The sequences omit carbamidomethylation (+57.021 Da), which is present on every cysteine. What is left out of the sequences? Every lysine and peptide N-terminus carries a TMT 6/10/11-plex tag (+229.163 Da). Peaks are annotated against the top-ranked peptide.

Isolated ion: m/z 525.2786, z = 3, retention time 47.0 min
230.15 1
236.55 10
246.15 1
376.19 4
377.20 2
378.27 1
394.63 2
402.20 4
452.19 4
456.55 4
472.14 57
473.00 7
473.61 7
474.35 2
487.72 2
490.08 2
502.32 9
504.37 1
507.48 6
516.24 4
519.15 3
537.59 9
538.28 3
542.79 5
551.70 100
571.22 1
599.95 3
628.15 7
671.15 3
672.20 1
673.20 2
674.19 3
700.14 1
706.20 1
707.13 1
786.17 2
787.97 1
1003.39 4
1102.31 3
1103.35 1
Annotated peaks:
* 472.14 = y4+
* 236.55 = y4++
* 628.15 = y6+ +GV
* 394.63 = y7++ +C
* 452.19 = y8++ +D
* 487.72 = y9++ +A
* 537.59 = y10++ +V
* 671.15 = b5+
* 786.17 = b6+ +D
* 473.61 = b7++ +C
* 1003.39 = b8+ +G
* 502.32 = b8++
* 1102.31 = b9+ +V
* 551.70 = b9++
* 542.79 = b9-H2O++
* 519.15 = precursor-H2O+++
* 473.00 = y4+ 13C
* 672.20 = b5+ 13C
* 1103.35 = b9+ 13C
Call: LGTVADCGVPEAR (confident)
Mods: only the fixed ones | Monoisotopic mass: 1572.8133 Da | Explained intensity: 82% | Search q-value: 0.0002 | From protein: Succinate-semialdehyde dehydrogenase, mitochondrial (Aldh5a1, Q8BWF0) | Location: 75-87 | Measured neutral mass: 1572.814 Da | Stretches of unproven order: L1-T3, P10-R13

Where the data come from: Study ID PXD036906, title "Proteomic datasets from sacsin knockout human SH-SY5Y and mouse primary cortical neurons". The analysed material came from Mus musculus. The peptides result from digestion with trypsin. Fragmentation was done with CID. The fragment scans are low resolution (about ±0.5 m/z).